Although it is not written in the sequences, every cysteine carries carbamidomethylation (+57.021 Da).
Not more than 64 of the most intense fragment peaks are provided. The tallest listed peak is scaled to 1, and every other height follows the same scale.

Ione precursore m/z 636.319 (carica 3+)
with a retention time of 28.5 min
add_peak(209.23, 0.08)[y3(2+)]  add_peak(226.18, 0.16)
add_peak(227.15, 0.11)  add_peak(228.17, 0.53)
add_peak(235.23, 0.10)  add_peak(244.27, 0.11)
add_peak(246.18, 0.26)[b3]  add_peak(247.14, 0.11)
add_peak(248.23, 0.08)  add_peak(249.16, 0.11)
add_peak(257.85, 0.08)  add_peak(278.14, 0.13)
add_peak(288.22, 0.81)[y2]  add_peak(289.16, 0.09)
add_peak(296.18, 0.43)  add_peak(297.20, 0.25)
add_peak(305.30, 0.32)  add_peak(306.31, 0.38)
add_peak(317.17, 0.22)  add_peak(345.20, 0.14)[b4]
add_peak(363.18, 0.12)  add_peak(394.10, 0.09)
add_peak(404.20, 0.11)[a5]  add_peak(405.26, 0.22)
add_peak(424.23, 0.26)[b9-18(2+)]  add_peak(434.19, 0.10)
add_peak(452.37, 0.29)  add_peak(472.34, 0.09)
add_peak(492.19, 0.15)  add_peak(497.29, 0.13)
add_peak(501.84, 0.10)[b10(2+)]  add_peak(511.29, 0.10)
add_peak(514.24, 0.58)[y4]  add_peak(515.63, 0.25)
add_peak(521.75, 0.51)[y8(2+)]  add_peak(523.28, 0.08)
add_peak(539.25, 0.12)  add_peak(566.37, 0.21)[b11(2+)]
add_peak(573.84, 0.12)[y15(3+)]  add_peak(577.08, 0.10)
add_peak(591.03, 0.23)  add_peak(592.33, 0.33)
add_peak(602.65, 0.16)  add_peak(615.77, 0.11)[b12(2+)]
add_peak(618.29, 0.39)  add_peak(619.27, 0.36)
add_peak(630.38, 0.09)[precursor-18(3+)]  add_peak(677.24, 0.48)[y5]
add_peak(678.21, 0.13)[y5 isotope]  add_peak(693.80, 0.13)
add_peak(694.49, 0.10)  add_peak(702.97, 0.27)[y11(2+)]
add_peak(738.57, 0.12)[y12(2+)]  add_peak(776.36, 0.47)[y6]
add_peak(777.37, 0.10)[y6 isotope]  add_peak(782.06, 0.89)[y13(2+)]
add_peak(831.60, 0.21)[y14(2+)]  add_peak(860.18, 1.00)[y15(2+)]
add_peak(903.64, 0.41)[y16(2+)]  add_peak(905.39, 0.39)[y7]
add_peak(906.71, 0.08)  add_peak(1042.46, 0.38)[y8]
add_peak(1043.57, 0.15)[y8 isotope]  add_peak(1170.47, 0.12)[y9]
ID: TSGVSAHPQHEVYPEIR 99%
Mods: none; Formula: C83H127N25O27; Calculated monoisotopic mass: 1905.9333 Da; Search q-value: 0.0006; Organism: Bacillus subtilis; Measured neutral mass: 1905.935 Da; Specificity: one end was not made by the enzyme; Residues whose order the peaks leave open: H7-P8, I16-R17

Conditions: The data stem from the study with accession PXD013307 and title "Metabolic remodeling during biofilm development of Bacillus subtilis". The sample is from Bacillus subtilis subsp. subtilis NCIB 3610 = ATCC 6051 = DSM 10. Protein digestion was performed with trypsin. The data were collected using HCD fragmentation. MS2 resolution: low (0.5 m/z tolerance).